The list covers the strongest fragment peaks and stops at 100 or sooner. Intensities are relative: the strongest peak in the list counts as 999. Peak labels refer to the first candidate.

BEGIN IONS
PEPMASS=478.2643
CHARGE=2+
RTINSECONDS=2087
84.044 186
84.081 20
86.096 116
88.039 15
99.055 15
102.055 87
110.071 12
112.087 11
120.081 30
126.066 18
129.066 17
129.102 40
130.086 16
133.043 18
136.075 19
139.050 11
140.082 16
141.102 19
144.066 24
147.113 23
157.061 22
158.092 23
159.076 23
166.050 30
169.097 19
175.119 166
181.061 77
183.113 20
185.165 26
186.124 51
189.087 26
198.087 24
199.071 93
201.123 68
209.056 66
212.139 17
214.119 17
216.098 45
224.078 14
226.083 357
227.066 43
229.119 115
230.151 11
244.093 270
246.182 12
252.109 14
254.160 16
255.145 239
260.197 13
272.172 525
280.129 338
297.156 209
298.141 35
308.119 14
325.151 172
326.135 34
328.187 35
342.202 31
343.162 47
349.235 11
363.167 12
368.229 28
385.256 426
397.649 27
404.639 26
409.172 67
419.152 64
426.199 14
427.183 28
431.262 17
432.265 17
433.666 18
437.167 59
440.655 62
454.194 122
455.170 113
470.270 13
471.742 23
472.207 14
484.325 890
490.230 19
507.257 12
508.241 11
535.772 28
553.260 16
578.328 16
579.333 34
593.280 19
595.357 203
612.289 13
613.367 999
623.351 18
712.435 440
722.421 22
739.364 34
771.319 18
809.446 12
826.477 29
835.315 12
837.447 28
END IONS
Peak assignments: 175.12 = y1+, 272.17 = y2+, 385.26 = y3+, 484.33 = y4+, 613.37 = y5+, 712.44 = y6+, 826.48 = y7+, 244.09 = b2+, 343.16 = b3+, 472.21 = b4+, 158.09 = y1-NH3+, 254.16 = y2-H2O+, 255.15 = y2-NH3+, 368.23 = y3-NH3+, 595.36 = y5-H2O+, 809.45 = y7-NH3+, 226.08 = b2-H2O+, 227.07 = b2-NH3+, 325.15 = b3-H2O+, 326.14 = b3-NH3+, 454.19 = b4-H2O+, 553.26 = b5-H2O+, 102.06 = a1+, 216.10 = a2+, 186.12 = internal NV-CO, 201.12 = internal VE-CO, 214.12 = internal NV, 229.12 = internal VE, 328.19 = internal VEV, 342.20 = internal EVI, 84.04 = immonium E-H2O, 86.10 = immonium L/I, 112.09 = immonium R-NH3
Candidate sequences:
#1 ENVEVIPR 99%
Modifications: none
Monoisotopic mass: 954.5134 Da
Error: +0.6 ppm
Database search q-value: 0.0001
Organism: Pisum sativum
Observed mass: 954.514 Da
Order taken from the database: none

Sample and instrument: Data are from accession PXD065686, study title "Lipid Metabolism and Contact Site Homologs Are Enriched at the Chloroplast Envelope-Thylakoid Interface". Species sampled: Lathyrus oleraceus. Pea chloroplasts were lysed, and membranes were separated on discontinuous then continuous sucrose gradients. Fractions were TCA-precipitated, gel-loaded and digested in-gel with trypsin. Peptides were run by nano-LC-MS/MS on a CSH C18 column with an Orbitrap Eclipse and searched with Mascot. Experimental condition: material: chloroplast membrane fraction; extract: sucrose gradient membrane fraction, in-gel tryptic digest. Protease for the digest: trypsin. Source instrument: Orbitrap Eclipse.